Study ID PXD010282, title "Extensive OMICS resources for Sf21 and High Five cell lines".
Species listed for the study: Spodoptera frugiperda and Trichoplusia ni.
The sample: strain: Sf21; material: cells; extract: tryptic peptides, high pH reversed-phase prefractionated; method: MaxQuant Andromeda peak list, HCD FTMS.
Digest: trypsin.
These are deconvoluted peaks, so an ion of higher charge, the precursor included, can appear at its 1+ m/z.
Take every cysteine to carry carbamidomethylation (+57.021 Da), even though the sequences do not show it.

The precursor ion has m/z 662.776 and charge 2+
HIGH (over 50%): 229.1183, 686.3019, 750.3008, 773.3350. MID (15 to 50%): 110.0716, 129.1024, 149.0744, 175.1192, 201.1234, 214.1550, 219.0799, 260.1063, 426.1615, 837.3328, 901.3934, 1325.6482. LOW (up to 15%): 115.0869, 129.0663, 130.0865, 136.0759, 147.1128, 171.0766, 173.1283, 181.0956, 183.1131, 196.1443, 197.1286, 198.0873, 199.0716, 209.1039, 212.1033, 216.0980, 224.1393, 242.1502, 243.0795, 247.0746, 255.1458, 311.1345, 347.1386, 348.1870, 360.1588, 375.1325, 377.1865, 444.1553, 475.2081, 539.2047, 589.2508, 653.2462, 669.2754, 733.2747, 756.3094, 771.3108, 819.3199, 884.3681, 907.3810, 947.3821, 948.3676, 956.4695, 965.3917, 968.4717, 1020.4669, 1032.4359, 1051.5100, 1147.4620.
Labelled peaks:
y1	175.12
y4	539.20
y5	653.25
y6	750.30
y7	837.33
y8	965.39
b2	229.12
b3	360.16
y4-CH4SO	475.21
y5-CH4SO	589.25
y6-CH4SO	686.30
y6-NH3	733.27
y7-CH4SO	773.34
y7-H2O	819.32
y8-CH4SO	901.39
y8-H2O	947.38
y8-NH3	948.37
y9-CH4SO	1032.44
y10-CH4SO	1147.46
a2	201.12
internal MQS	347.14
internal DMQ	375.13
Candidate peptides:
  IDMQSPNGCM[+15.9949]R [firm, 99%]
Modifications: oxidation on M10; Calculated mass: 1323.5370 Da; Backbone bonds with an ion: 7 of 10; Measured neutral mass: 1323.537 Da; Residues whose order the peaks leave open: I1-D2, G8-M10